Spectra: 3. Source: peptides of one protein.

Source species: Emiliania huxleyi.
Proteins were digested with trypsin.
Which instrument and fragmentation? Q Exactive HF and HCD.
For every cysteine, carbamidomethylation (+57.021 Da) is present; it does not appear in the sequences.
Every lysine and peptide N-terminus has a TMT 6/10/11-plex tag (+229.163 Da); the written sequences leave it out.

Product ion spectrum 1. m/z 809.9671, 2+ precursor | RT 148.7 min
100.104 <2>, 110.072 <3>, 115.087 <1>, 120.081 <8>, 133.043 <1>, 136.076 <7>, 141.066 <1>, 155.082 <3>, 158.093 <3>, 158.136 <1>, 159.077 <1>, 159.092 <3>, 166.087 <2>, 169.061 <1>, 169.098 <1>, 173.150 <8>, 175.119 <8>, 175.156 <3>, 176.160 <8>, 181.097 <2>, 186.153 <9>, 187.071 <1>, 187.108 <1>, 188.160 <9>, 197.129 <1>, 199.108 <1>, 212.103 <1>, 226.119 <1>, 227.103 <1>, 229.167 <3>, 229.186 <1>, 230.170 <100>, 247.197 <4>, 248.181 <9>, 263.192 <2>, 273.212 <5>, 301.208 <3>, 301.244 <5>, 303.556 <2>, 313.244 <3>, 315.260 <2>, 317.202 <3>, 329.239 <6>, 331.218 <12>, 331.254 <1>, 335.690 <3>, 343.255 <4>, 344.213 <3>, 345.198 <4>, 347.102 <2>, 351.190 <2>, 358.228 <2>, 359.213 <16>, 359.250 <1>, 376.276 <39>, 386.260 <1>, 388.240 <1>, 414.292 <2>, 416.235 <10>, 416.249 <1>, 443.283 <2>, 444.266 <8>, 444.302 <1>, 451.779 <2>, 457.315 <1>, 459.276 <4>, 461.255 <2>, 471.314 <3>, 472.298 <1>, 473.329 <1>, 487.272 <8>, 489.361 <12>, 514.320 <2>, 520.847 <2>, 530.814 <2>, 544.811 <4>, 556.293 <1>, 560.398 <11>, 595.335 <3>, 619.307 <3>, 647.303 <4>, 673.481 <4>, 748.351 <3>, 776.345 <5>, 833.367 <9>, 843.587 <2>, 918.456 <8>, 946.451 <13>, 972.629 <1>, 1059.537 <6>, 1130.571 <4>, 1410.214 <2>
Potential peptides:
* EGACEGLLAIK	near certain, 99%
Interpreted peaks:
376.276,y1
489.361,y2
560.398,y3
673.481,y4
843.587,y6
972.629,y7
359.213,b1
416.235,b2
487.272,b3
647.303,b4
776.345,b5
833.367,b6
946.451,b7
1059.537,b8
1130.571,b9
359.250,y1-NH3
331.218,a1
388.240,a2
459.276,a3
619.307,a4
748.351,a5
918.456,a7
347.102,CEG internal
133.043,Imm-C(cam)
230.170,tag ion

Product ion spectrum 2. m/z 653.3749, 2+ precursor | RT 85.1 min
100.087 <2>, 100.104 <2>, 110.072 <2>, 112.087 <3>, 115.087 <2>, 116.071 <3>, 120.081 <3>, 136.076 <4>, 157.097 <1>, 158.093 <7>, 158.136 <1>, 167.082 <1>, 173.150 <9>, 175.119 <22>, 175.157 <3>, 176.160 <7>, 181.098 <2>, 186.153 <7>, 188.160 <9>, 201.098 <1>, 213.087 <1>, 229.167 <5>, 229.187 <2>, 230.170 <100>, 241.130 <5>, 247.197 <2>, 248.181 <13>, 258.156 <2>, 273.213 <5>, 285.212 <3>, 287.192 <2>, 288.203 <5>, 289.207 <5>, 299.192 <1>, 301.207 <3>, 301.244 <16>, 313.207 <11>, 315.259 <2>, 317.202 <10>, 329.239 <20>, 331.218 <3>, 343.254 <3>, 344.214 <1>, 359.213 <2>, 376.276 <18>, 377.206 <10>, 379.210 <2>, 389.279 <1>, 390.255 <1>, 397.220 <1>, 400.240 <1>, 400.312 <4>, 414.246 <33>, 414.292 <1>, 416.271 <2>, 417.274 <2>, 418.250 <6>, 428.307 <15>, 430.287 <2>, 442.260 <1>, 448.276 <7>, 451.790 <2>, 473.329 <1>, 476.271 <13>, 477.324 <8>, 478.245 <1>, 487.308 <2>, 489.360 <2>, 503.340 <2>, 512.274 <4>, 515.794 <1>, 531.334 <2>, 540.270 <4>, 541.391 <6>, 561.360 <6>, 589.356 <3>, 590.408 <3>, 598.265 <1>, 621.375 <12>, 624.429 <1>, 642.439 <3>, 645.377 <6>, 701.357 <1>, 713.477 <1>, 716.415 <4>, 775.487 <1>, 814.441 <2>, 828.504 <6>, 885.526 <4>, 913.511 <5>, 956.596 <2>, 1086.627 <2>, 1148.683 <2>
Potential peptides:
* VVITADGVM[+15.9949]R	near certain, 99%
Interpreted peaks:
175.119,y1
478.245,y4
329.239,b1
428.307,b2
541.391,b3
642.439,b4
713.477,b5
828.504,b6
885.526,b7
158.093,y1-NH3
258.156,y2-CH4SO
414.246,y4-CH4SO
701.357,y7-CH4SO
814.441,y8-CH4SO
913.511,y9-CH4SO
624.429,b4-H2O
301.244,a1
400.312,a2
621.375,prec-CH4SO++
112.087,Imm-R-NH3
230.170,tag ion

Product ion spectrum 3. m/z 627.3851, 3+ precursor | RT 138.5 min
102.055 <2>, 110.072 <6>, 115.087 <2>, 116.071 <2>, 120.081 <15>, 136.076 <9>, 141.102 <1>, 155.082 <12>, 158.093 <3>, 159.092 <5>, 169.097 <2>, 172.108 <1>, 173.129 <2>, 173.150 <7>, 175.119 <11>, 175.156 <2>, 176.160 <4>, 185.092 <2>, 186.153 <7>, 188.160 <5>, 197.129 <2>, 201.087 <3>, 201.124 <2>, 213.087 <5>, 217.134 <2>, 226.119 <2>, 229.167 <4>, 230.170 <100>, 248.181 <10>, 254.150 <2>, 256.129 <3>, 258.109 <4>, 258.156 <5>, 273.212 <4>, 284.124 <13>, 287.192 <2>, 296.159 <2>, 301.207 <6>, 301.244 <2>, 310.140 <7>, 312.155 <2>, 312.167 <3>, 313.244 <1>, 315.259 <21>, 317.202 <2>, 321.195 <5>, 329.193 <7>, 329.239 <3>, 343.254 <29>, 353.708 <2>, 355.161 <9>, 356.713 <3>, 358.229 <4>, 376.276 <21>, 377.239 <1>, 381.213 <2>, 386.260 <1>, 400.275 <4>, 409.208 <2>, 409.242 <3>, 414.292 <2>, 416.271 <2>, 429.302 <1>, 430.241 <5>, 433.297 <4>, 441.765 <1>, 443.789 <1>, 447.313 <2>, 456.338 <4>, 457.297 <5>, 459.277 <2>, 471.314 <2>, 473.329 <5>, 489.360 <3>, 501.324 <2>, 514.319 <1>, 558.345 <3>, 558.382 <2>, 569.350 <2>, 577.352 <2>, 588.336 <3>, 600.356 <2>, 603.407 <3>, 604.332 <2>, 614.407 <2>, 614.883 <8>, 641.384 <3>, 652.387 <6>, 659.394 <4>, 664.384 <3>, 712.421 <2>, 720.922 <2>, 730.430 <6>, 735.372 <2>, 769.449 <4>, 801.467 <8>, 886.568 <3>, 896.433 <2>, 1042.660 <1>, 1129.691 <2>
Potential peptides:
* LPPDVSGVSLKPGR	near certain, 99%
Interpreted peaks:
175.119,y1
329.193,y3
400.275,y5++
886.568,y6
443.789,y6++
1042.660,y8
1129.691,y9
614.883,y10++
720.922,y12++
769.449,y13++
343.254,b1
652.387,b4
158.093,y1-NH3
312.167,y3-NH3
315.259,a1
310.140,PPD internal
312.155,PDV internal
409.208,PPDV internal
558.382,SLK internal
230.170,tag ion

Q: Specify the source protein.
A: Acetyl-coenzyme A synthetase (EMIHUDRAFT_451133, R1CA29).

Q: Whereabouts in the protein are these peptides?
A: VVITADGVMR (228-237), LPPDVSGVSLKPGR (269-282), EGACEGLLAIK (507-517).

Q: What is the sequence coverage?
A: covered=35; length=739 residues; coverage=5%